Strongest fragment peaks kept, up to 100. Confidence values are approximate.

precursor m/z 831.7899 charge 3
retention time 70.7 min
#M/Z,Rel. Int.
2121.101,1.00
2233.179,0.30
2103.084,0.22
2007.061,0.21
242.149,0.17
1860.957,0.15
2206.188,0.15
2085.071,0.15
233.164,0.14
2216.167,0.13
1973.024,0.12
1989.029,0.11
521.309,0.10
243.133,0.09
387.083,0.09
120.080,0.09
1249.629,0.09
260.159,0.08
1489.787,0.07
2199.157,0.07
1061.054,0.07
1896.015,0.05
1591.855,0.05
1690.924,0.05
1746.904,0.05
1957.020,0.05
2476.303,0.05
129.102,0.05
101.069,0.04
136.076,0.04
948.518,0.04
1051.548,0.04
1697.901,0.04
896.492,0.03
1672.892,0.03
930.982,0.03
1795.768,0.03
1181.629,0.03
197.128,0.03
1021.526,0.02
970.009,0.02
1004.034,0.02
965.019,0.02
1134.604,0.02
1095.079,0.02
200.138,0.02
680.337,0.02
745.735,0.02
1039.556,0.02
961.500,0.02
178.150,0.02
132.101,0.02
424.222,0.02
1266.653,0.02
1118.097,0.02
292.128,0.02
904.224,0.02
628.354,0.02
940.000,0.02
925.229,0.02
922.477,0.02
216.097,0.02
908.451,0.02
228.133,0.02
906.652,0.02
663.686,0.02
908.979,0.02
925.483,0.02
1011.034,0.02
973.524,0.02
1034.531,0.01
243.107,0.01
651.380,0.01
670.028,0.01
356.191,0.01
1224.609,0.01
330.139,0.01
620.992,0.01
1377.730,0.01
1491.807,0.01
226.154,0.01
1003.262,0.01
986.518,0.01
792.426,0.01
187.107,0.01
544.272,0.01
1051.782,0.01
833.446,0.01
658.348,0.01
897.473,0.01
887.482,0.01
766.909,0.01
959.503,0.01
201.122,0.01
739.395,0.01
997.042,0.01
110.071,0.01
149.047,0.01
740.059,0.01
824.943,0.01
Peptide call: FLYQQQGRLDKLTVTSQNLQL (99%)
Modified residues: none; Calculated monoisotopic mass: 2492.3387 Da; Precursor error: +3.7 ppm; Protein match: HLA class II histocompatibility antigen gamma chain (CD74, P04233); Residues: 70-90; Precursor neutral mass: 2492.348 Da; Residues whose order the peaks leave open: F1-L2, Q6-R8, L12-T13
Fragment assignments: Imm-F = 120.08; y1 = 132.10; Imm-Y = 136.08; internal NL-CO = 200.14; internal TV = 201.12; internal SQ = 216.10; internal NL = 228.13; a2 = 233.16; y2-H2O = 242.15; internal QN = 243.11; y2-NH3 = 243.13; y2 = 260.16; internal YQ = 292.13; internal SQN = 330.14; internal QNL = 356.19; b3 = 424.22; b5 = 680.34; b15-H2O^2 = 887.48; b15^2 = 896.49; b16^2 = 940.00; y9-NH3 = 986.52; b17^2 = 1004.03; b8 = 1021.53; b18^2 = 1061.05; b9 = 1134.60; b20^2 = 1181.63; b10 = 1249.63; b11 = 1377.73; b13 = 1591.86; b14 = 1690.92; b17 = 2007.06; b18-H2O = 2103.08; b18 = 2121.10; b19-H2O = 2216.17; y19 = 2233.18

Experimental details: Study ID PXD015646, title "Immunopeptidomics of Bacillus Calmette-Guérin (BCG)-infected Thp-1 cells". Experimental condition: organism: Homo sapiens infected with Mycobacterium bovis BCG; strain: THP-1; material: macrophage-like cells (PMA-differentiated); treatment: infection with BCG-GFP; extract: HLA class I-bound peptides (W6/32 immunoprecipitation); fraction: pooled even HPLC fractions. A protease was not used on the sample before the peptides were measured. Instrument | Orbitrap Fusion Lumos.